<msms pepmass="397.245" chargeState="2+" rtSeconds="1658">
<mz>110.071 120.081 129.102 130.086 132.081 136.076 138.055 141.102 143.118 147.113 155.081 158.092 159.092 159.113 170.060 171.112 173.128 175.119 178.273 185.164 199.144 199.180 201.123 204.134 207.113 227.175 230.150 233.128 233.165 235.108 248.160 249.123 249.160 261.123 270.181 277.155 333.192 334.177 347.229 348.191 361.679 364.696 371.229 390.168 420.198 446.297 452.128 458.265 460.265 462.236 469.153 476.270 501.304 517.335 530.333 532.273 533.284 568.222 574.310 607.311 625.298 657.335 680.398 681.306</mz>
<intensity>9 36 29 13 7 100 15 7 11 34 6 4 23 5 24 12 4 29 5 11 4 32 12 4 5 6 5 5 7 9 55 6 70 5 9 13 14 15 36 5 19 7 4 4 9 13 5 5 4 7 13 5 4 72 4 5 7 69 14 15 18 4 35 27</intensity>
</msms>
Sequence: LYAVVTK (0.99)
PTMs: none
Calculated mass: 792.4745 Da
Bonds covered: 6 of 6
Organism: Mus musculus
Measured neutral mass: 792.475 Da
Order not shown by the fragments: none
Marked peaks: 129.102 (y(1)-H2O) | 130.086 (y(1)-NH3) | 136.076 (immonium Y) | 143.118 (internal AV-CO) | 147.113 (y(1)) | 171.112 (internal AV) | 173.128 (internal VT-CO) | 199.144 (internal VV) | 201.123 (internal VT) | 207.113 (internal YA-CO) | 230.150 (y(2)-H2O) | 235.108 (internal YA) | 248.160 (y(2)) | 249.160 (a(2)) | 270.181 (internal AVV) | 277.155 (b(2)) | 334.177 (internal YAV) | 347.229 (y(3)) | 348.191 (b(3)) | 371.229 (internal AVVT) | 446.297 (y(4)) | 517.335 (y(5)) | 680.398 (y(6))

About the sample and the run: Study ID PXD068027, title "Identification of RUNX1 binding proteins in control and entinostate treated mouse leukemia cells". In terms of species, the sample is from Mus musculus. Conditions of this sample: strain: CM+ leukemia cells (Cbfb+/56M, Mx1-Cre+), mixed C57BL/6;129S background; material: leukemia cells, nuclear lysate; health: acute myeloid leukemia; treatment: entinostat; time: 24 h; extract: anti-RUNX1 immunoprecipitation. Digestion was done with trypsin. How were the spectra acquired? On Orbitrap Fusion Lumos, using HCD.